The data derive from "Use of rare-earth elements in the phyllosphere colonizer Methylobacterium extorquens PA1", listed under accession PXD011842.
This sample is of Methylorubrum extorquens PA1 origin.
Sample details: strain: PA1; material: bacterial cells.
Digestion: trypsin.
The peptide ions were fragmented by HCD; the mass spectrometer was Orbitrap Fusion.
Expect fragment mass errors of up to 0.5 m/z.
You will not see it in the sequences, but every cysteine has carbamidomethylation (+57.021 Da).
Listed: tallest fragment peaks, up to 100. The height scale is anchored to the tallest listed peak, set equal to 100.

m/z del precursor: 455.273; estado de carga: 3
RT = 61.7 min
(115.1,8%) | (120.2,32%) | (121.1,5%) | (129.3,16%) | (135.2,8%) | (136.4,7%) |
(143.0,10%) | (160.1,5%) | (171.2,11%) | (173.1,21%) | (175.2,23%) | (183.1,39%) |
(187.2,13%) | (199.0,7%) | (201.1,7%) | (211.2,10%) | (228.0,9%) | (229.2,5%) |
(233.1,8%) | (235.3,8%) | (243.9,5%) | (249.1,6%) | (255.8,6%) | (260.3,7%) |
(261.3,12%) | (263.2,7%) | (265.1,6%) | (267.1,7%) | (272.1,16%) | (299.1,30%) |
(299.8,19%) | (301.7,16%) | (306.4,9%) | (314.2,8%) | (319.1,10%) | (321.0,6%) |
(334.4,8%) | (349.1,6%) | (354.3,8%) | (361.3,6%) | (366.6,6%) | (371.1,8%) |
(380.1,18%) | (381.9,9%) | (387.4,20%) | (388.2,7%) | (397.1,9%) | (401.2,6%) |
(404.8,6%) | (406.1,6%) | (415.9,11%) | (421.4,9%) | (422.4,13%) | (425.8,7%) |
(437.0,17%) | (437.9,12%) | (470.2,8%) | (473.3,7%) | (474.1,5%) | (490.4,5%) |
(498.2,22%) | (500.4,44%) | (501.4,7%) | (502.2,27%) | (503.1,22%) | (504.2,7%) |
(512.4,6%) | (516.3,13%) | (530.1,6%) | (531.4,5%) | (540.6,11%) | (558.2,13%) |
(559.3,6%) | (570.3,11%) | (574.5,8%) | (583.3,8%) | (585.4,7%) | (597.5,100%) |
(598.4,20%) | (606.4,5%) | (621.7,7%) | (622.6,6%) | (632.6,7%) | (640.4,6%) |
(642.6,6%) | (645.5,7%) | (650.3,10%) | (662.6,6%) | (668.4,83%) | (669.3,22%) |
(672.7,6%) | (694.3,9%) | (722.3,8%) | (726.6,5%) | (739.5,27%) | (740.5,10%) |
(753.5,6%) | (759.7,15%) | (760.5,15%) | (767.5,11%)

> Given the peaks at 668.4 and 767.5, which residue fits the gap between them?
The observed gap, 99.1, agrees with the residue mass of valine (V), 99.1.

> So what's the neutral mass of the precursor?
1362.797 Da; that is (m/z − 1.00728) times 3.

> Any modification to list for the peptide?
The answer is no.

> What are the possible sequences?
RDPEIGVPLVLR
Reliability: 0.99

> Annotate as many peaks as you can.
129.3 → a1
175.2 → y1
306.4 → b5++
387.4 → y3
388.2 → y3 13C
498.2 → b4
500.4 → y4
501.4 → y4 13C
597.5 → y5
598.4 → y5 13C
668.4 → b6
669.3 → b6 13C
753.5 → y7
767.5 → b7

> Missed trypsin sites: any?
Number missed: 1, directly after R1.

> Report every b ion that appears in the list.
b4, b5, b6 and b7.

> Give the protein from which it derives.
AprI/Inh family metalloprotease inhibitor (KEC54_25145, A0AAX3WE25), residues 288 to 299 (shared; other genes: 1).